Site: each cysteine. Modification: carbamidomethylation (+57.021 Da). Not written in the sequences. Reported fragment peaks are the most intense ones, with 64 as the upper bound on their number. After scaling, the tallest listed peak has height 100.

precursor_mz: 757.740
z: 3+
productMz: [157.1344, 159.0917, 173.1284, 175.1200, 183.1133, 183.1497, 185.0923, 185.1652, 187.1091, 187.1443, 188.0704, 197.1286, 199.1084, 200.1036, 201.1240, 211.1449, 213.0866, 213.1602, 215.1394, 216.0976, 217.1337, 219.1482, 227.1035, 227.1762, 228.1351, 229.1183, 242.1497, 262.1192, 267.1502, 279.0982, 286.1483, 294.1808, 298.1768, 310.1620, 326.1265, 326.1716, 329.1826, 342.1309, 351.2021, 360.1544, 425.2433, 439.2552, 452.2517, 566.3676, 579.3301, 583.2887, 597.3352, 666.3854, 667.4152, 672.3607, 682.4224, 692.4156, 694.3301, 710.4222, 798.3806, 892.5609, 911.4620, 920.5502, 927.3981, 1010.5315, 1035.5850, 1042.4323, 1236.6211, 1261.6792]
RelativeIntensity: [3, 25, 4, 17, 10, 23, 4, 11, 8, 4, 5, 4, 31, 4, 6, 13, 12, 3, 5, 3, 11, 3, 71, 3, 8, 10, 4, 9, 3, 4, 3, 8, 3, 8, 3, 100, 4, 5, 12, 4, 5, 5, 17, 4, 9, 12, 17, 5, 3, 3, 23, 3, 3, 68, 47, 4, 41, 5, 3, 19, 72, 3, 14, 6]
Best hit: REPLTLPLDPEVISQMTGFK (high, 99%)
Modifications: none
Elemental formula: C102H167N25O31S
Calculated monoisotopic mass: 2270.1981 Da
Explained intensity: 83%
Residues whose order the peaks leave open: R1-E2, P3-T5, P7-L8, P10-E11, S14-Q15, F19-K20
Explained peaks: 326.1716 [int. PLD], 1035.5850 [b9], 227.1035 [int. EP], 710.4222 [b6], 798.3806 [y7], 911.4620 [y8], 199.1084 [int. EP-CO], 183.1497 [int. PL-CO], 682.4224 [a6], 1010.5315 [y9], 597.3352 [b5], 452.2517 [y4], 1236.6211 [y11], 211.1449 [int. PL], 351.2021 [y3], 583.2887 [y5], 213.0866 [int. DP], 185.1652 [int. VI-CO], 183.1133 [int. IS-H2O], 229.1183 [int. LD], 579.3301 [b5-H2O], 294.1808 [y2], 1261.6792 [b11], 201.1240 [int. IS], 920.5502 [b8], 342.1309 [int. DPE], 215.1394 [int. LT], 439.2552 [int. LPLD], 197.1286 [int. LT-H2O], 173.1284 [int. IS-CO], 187.1443 [int. LT-CO], 185.0923 [int. DP-CO], 329.1826 [int. ISQ], 892.5609 [a8], 213.1602 [int. VI], 286.1483 [b2], 672.3607 [b12-NH3^2], 694.3301 [y6-NH3], 216.0976 [int. SQ], 692.4156 [b6-H2O]

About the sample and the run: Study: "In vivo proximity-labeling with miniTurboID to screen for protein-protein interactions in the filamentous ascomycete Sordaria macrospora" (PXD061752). Source organism: Sordaria macrospora. Proximity labeling (BioID) with a smaller miniTurboID biotin ligase was tested in the filamentous fungus Sordaria macrospora, using the STRIPAK interactor SCI1 as bait. Strains expressing SCI1-TurboID, SCI1-miniTurboID (complementing a sci1 deletion) or free TurboID (control) were grown in three biological replicates, and biotinylated proteins were enriched and identified by label-free LC-MS. Sample conditions: material: mycelium, biotin affinity-enriched proteins; medium: Biomalt maize medium. Proteolytic enzyme: trypsin. Spectra were acquired on Q Exactive HF. Fragment m/z values are singly charged equivalents where a charge could be assigned, and as recorded otherwise.